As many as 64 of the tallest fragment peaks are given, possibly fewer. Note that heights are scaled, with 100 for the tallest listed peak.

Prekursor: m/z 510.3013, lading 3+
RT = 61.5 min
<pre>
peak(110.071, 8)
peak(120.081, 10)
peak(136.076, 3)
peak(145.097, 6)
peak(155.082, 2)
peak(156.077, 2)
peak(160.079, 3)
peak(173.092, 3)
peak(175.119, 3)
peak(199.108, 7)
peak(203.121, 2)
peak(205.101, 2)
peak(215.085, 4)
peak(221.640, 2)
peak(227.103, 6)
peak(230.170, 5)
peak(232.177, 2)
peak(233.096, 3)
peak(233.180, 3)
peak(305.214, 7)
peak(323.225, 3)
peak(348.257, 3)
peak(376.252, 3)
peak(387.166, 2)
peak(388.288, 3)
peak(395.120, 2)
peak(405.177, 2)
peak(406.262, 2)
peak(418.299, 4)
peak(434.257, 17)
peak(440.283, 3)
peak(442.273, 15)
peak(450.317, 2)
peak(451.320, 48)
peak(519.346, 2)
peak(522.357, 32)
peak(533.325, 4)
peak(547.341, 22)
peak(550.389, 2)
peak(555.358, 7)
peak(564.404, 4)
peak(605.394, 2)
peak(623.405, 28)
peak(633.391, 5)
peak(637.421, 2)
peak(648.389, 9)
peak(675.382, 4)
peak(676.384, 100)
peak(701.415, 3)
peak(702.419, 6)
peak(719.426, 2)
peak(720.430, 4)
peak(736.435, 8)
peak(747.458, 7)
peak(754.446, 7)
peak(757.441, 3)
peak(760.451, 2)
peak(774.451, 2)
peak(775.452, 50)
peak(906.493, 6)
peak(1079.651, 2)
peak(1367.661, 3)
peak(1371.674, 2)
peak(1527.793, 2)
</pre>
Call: (tmtpro)-ELEVMTAK(tmtpro), probability 99%
Formula: C55[13C]14H119N11[15N]4O20S | Intensity explained: 71% | Bond coverage: 7 of 7 | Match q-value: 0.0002 | Taxon: Rattus norvegicus | Precursor neutral mass: 1527.882 Da | Residues the ladder does not order: none
Annotated peaks:
<pre>
peak(110.071, 8) (?)
peak(120.081, 10) (?)
peak(136.076, 3) (?)
peak(145.097, 6) (internal TA-CO)
peak(155.082, 2) (internal TA-H2O)
peak(156.077, 2) (?)
peak(160.079, 3) (?)
peak(173.092, 3) (internal TA)
peak(175.119, 3) (?)
peak(199.108, 7) (?)
peak(203.121, 2) (?)
peak(205.101, 2) (internal MT-CO)
peak(215.085, 4) (internal MT-H2O)
peak(221.640, 2) (?)
peak(227.103, 6) (?)
peak(230.170, 5) (?)
peak(232.177, 2) (?)
peak(233.096, 3) (internal MT)
peak(233.180, 3) (?)
peak(305.214, 7) (cleaved tag)
peak(323.225, 3) (?)
peak(348.257, 3) (?)
peak(376.252, 3) (?)
peak(387.166, 2) (?)
peak(388.288, 3) (?)
peak(395.120, 2) (?)
peak(405.177, 2) (?)
peak(406.262, 2) (a1)
peak(418.299, 4) (?)
peak(434.257, 17) (b1)
peak(440.283, 3) (?)
peak(442.273, 15) (?)
peak(450.317, 2) (?)
peak(451.320, 48) (y1)
peak(519.346, 2) (a2)
peak(522.357, 32) (y2)
peak(533.325, 4) (?)
peak(547.341, 22) (b2)
peak(550.389, 2) (?)
peak(555.358, 7) (?)
peak(564.404, 4) (?)
peak(605.394, 2) (y3-H2O)
peak(623.405, 28) (y3)
peak(633.391, 5) (?)
peak(637.421, 2) (?)
peak(648.389, 9) (a3)
peak(675.382, 4) (?)
peak(676.384, 100) (b3)
peak(701.415, 3) (?)
peak(702.419, 6) (?)
peak(719.426, 2) (?)
peak(720.430, 4) (?)
peak(736.435, 8) (y4-H2O)
peak(747.458, 7) (a4)
peak(754.446, 7) (y4)
peak(757.441, 3) (b4-H2O)
peak(760.451, 2) (?)
peak(774.451, 2) (?)
peak(775.452, 50) (b4)
peak(906.493, 6) (b5)
peak(1079.651, 2) (?)
peak(1367.661, 3) (?)
peak(1371.674, 2) (?)
peak(1527.793, 2) (?)
</pre>

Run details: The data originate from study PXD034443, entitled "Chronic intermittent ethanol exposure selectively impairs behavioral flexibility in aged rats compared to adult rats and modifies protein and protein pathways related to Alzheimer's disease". Source organism: Rattus norvegicus. Sample details: material: hippocampus; time: aged (70 weeks old at start); tmt mix: ethanol gavage and water gavage rats; fraction: 1. Digest: trypsin. Spectra were acquired on Q Exactive HF.